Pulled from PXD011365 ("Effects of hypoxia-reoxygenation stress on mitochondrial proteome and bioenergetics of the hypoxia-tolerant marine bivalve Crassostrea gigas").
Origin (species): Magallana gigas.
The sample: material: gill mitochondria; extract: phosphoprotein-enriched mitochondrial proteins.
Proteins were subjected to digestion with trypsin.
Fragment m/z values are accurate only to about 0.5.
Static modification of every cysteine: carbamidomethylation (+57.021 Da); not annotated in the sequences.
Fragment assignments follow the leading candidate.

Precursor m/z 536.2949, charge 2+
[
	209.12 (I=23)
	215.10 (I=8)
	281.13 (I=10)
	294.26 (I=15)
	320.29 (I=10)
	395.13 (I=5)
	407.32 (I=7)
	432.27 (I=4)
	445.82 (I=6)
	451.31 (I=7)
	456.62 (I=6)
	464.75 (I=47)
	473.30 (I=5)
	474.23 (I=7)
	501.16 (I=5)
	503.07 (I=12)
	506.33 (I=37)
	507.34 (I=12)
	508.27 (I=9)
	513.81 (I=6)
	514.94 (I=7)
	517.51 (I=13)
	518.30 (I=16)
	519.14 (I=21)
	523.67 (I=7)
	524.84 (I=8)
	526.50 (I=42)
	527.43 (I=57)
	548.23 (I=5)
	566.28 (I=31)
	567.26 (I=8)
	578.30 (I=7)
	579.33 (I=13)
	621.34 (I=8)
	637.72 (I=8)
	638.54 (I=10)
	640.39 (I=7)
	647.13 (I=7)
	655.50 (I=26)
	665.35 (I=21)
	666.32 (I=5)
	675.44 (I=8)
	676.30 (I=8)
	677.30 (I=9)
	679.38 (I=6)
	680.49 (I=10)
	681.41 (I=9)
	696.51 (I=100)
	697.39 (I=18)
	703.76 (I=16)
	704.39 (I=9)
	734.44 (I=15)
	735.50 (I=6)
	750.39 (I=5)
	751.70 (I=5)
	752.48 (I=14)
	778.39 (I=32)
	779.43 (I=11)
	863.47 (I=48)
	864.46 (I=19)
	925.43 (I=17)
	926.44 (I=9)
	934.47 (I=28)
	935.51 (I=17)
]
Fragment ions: 209.12 b2, 294.26 y2, 407.32 y3, 432.27 y7^2, 451.31 b4, 506.33 y4, 507.34 y4 M+1, 527.43 prec-H2O^2, 548.23 b5-H2O, 566.28 b5, 567.26 b5 M+1, 621.34 y5, 665.35 b6, 666.32 b6 M+1, 734.44 y6, 735.50 y6 M+1, 750.39 a7, 778.39 b7, 779.43 b7 M+1, 863.47 y7, 864.46 y7 M+1, 925.43 b8, 926.44 b8 M+1, 934.47 y8, 935.51 y8 M+1
Top candidate: HAELDVLFK
P(correct): 99%
Elemental formula: C50H78N12O14; Precursor error: -0.7 ppm; Intensity explained: 45%; Bond coverage: 8 of 8; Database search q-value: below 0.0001; Taxon: Magallana gigas; Precursor neutral mass: 1070.575 Da; Order taken from the database: none